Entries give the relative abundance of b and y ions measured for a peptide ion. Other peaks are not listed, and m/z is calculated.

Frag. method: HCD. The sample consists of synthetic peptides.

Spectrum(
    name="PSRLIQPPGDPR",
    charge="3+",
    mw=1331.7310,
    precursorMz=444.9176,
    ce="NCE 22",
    peak_list=[
    (175.119,20,"y1"),
    (185.092,3,"b2"),
    (271.140,11,"y5^2+"),
    (272.172,999,"y2"),
    (284.184,18,"b5^2+"),
    (319.666,229,"y6^2+"),
    (341.193,7,"b3"),
    (348.214,387,"b6^2+"),
    (383.696,4,"y7^2+"),
    (387.199,3,"y3"),
    (396.740,130,"b7^2+"),
    (454.277,15,"b4"),
    (473.777,5,"b9^2+"),
    (531.291,461,"b10^2+"),
    (541.273,147,"y5"),
    (567.361,105,"b5"),
    (618.346,31,"y11^2+"),
    (638.326,275,"y6"),
    (695.420,527,"b6"),
    (766.384,7,"y7"),
    (792.473,5,"b7")
]
)

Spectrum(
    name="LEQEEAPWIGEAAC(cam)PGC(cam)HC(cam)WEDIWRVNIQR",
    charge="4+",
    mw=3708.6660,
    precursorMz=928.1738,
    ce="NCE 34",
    peak_list=[
    (175.119,999,"y1"),
    (243.134,640,"b2"),
    (303.178,130,"y2"),
    (371.193,499,"b3"),
    (416.262,78,"y3"),
    (500.235,181,"b4"),
    (530.305,227,"y4"),
    (542.822,390,"y8^2+"),
    (600.336,105,"y9^2+"),
    (629.373,174,"y5"),
    (700.315,97,"b6"),
    (709.332,153,"y16^3+"),
    (837.912,136,"y12^2+"),
    (906.442,275,"y13^2+"),
    (986.457,119,"y14^2+"),
    (1014.968,149,"y15^2+"),
    (1063.494,892,"y16^2+"),
    (1084.637,357,"y8"),
    (1143.509,259,"y17^2+"),
    (1179.028,250,"y18^2+"),
    (1214.546,299,"y19^2+"),
    (1307.578,396,"y21^2+")
]
)

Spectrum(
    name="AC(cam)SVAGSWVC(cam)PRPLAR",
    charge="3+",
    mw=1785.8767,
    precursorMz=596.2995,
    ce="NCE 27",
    peak_list=[
    (175.119,19,"y1"),
    (232.075,169,"b2"),
    (319.107,55,"b3"),
    (418.175,21,"b4"),
    (435.242,15,"y7^2+"),
    (456.293,6,"y4"),
    (484.777,20,"y8^2+"),
    (489.213,12,"b5"),
    (577.816,48,"y9^2+"),
    (621.332,57,"y10^2+"),
    (649.843,511,"y11^2+"),
    (685.362,786,"y12^2+"),
    (734.896,258,"y13^2+"),
    (771.371,16,"b14^2+"),
    (778.412,999,"y14^2+")
]
)

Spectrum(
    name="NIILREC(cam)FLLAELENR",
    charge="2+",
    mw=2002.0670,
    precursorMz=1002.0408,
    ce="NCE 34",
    peak_list=[
    (175.119,999,"y1"),
    (228.134,756,"b2"),
    (289.162,861,"y2"),
    (341.218,374,"b3"),
    (531.289,360,"y4"),
    (660.331,232,"y5"),
    (731.368,337,"y6"),
    (775.393,213,"y12^2+"),
    (844.452,447,"y7"),
    (899.477,276,"b7"),
    (957.536,726,"y8"),
    (1046.545,281,"b8"),
    (1159.629,332,"b9"),
    (1264.635,500,"y10"),
    (1343.750,373,"b11"),
    (1393.678,446,"y11"),
    (1472.793,783,"b12"),
    (1714.920,583,"b14"),
    (1828.963,328,"b15")
]
)

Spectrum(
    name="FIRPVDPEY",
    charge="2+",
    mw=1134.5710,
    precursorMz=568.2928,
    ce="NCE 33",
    peak_list=[
    (182.081,335,"y1"),
    (261.160,125,"b2"),
    (311.124,12,"y2"),
    (364.708,59,"b6^2+"),
    (408.177,111,"y3"),
    (413.235,39,"b7^2+"),
    (417.261,124,"b3"),
    (477.756,10,"b8^2+"),
    (514.314,13,"b4"),
    (523.203,10,"y4"),
    (613.382,101,"b5"),
    (719.325,11,"y6"),
    (728.409,999,"b6"),
    (825.462,88,"b7"),
    (875.426,174,"y7"),
    (954.504,369,"b8"),
    (988.510,24,"y8")
]
)

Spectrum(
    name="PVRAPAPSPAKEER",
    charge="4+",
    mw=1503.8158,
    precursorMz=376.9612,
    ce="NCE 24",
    peak_list=[
    (175.119,130,"y1"),
    (177.118,57,"b3^2+"),
    (212.637,207,"b4^2+"),
    (261.163,245,"b5^2+"),
    (281.153,148,"y4^2+"),
    (296.682,780,"b6^2+"),
    (304.162,216,"y2"),
    (305.163,693,"y8^3+"),
    (345.208,170,"b7^2+"),
    (353.230,71,"b3"),
    (365.198,999,"y6^2+"),
    (388.724,522,"b8^2+"),
    (408.714,300,"y7^2+"),
    (424.267,297,"b4"),
    (433.204,577,"y3"),
    (436.905,163,"y12^3+"),
    (457.241,903,"y8^2+"),
    (469.928,790,"y13^3+"),
    (472.769,85,"b10^2+"),
    (492.759,108,"y9^2+"),
    (561.299,358,"y4"),
    (592.357,472,"b6"),
    (632.336,154,"y5"),
    (729.389,379,"y6"),
    (776.441,116,"b8")
]
)

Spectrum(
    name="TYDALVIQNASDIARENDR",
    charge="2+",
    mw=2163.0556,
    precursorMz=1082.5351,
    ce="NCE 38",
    peak_list=[
    (175.119,921,"y1"),
    (265.118,187,"b2"),
    (290.146,44,"y2"),
    (380.145,999,"b3"),
    (404.189,212,"y3"),
    (451.182,817,"b4"),
    (533.231,152,"y4"),
    (564.266,455,"b5"),
    (573.779,69,"y10^2+"),
    (663.335,213,"b6"),
    (751.371,135,"y13^2+"),
    (800.906,48,"y14^2+"),
    (857.448,113,"y15^2+"),
    (873.454,254,"y7"),
    (892.966,901,"y16^2+"),
    (950.480,146,"y17^2+")
]
)

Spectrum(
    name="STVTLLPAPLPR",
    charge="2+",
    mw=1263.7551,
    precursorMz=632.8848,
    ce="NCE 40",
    peak_list=[
    (175.119,289,"y1"),
    (189.087,102,"b2"),
    (272.172,110,"y2"),
    (288.155,26,"b3"),
    (325.703,19,"y6^2+"),
    (389.203,97,"b4"),
    (482.309,95,"y4"),
    (502.287,29,"b5"),
    (553.346,46,"y5"),
    (615.371,22,"b6"),
    (650.398,999,"y6"),
    (763.482,220,"y7"),
    (876.567,81,"y8"),
    (977.614,122,"y9"),
    (1076.683,16,"y10")
]
)

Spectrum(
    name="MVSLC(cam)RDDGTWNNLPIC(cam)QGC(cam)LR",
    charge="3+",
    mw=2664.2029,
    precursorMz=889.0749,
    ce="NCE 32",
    peak_list=[
    (175.119,47,"y1"),
    (231.116,62,"b2"),
    (288.203,15,"y2"),
    (318.148,30,"b3"),
    (502.244,98,"y8^2+"),
    (505.255,46,"y4"),
    (558.786,11,"y9^2+"),
    (633.314,49,"y5"),
    (718.308,30,"b12^2+"),
    (775.330,28,"b13^2+"),
    (793.344,200,"y6"),
    (831.872,31,"b14^2+"),
    (862.391,23,"b7"),
    (906.428,74,"y7"),
    (977.418,80,"b8"),
    (1003.481,999,"y8"),
    (1034.439,31,"b9"),
    (1116.565,51,"y9"),
    (1117.996,17,"y18^2+"),
    (1135.487,90,"b10"),
    (1218.054,48,"y20^2+"),
    (1230.608,21,"y10"),
    (1321.566,52,"b11"),
    (1344.651,25,"y11"),
    (1549.652,40,"b13"),
    (1662.736,18,"b14")
]
)

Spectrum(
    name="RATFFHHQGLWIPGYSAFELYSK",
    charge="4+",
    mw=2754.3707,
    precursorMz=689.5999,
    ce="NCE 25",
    peak_list=[
    (147.113,17,"y1"),
    (234.145,41,"y2"),
    (393.705,25,"y6^2+"),
    (397.208,55,"y3"),
    (461.235,105,"b11^3+"),
    (498.930,45,"b12^3+"),
    (510.292,43,"y4"),
    (513.257,35,"b8^2+"),
    (531.281,17,"b13^3+"),
    (541.768,22,"b9^2+"),
    (550.288,25,"b14^3+"),
    (554.271,30,"y9^2+"),
    (598.310,234,"b10^2+"),
    (604.642,26,"b15^3+"),
    (631.309,815,"y11^2+"),
    (633.653,35,"b16^3+"),
    (639.335,77,"y5"),
    (657.332,20,"b17^3+"),
    (691.349,702,"b11^2+"),
    (747.891,999,"b12^2+"),
    (760.389,17,"b6"),
    (786.403,173,"y6"),
    (824.928,165,"b14^2+"),
    (857.440,106,"y7"),
    (897.448,28,"b7"),
    (906.460,59,"b15^2+"),
    (944.472,168,"y8"),
    (985.495,18,"b17^2+"),
    (1107.536,43,"y9"),
    (1164.557,82,"y10"),
    (1261.610,179,"y11"),
    (1261.624,179,"b21^2+")
]
)

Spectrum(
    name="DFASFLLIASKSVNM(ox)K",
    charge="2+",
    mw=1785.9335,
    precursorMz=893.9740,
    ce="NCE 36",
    peak_list=[
    (147.113,163,"y1"),
    (263.103,999,"b2"),
    (294.148,97,"y2"),
    (334.140,576,"b3"),
    (408.191,335,"y3"),
    (421.172,263,"b4"),
    (507.260,92,"y4"),
    (568.240,246,"b5"),
    (594.292,334,"y5"),
    (681.324,318,"b6"),
    (722.387,98,"y6"),
    (794.408,54,"b7"),
    (809.419,329,"y7"),
    (880.456,565,"y8"),
    (993.540,445,"y9"),
    (1106.624,235,"y10")
]
)

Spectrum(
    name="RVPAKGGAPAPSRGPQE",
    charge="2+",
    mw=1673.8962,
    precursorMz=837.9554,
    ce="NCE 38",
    peak_list=[
    (256.177,641,"b2"),
    (276.119,70,"y2"),
    (369.224,34,"b8^2+"),
    (373.172,284,"y3"),
    (424.267,98,"b4"),
    (430.193,211,"y4"),
    (453.269,72,"b10^2+"),
    (501.796,45,"b11^2+"),
    (545.312,47,"b12^2+"),
    (552.362,194,"b5"),
    (586.294,83,"y5"),
    (609.383,210,"b6"),
    (623.362,613,"b13^2+"),
    (626.326,185,"y13^2+"),
    (651.873,172,"b14^2+"),
    (666.405,118,"b7"),
    (673.326,39,"y6"),
    (700.399,95,"b15^2+"),
    (710.371,381,"y15^2+"),
    (737.442,376,"b8"),
    (759.905,94,"y16^2+"),
    (764.429,372,"b16^2+"),
    (770.379,308,"y7"),
    (834.494,63,"b9"),
    (841.416,78,"y8"),
    (905.532,592,"b10"),
    (938.469,864,"y9"),
    (1009.506,146,"y10"),
    (1066.528,160,"y11"),
    (1089.616,92,"b12"),
    (1123.549,651,"y12"),
    (1251.644,164,"y13"),
    (1322.681,102,"y14"),
    (1419.734,999,"y15"),
    (1518.802,132,"y16")
]
)

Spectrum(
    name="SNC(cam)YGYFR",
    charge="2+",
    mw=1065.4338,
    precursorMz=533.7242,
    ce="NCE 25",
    peak_list=[
    (175.119,76,"y1"),
    (202.082,366,"b2"),
    (322.187,162,"y2"),
    (353.171,10,"y5^2+"),
    (362.113,247,"b3"),
    (433.187,349,"y6^2+"),
    (485.251,127,"y3"),
    (490.208,73,"y7^2+"),
    (525.176,8,"b4"),
    (542.272,999,"y4"),
    (582.198,8,"b5"),
    (705.336,611,"y5"),
    (745.261,4,"b6"),
    (865.366,580,"y6"),
    (892.329,1,"b7"),
    (979.409,8,"y7")
]
)